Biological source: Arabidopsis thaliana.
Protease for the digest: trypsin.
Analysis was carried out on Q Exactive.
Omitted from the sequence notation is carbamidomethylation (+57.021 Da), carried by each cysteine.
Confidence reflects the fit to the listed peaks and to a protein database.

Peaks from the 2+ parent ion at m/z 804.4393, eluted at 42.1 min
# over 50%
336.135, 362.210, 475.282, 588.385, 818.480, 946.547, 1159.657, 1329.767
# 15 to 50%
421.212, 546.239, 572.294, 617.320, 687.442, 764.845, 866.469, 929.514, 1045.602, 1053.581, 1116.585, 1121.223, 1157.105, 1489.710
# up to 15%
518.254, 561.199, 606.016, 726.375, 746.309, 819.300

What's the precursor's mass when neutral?
1606.864 Da, from (m/z − 1.00728) × 2.

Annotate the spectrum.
{"336.135": "b3", "362.210": "y4", "475.282": "y5", "546.239": "b5-NH3", "687.442": "y7", "818.480": "y8", "929.514": "y9-NH3", "946.547": "y9", "1045.602": "y10", "1159.657": "y11", "1329.767": "y13"}

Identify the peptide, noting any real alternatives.
* FMGLNVQMVILGTGK (confidence 0.99)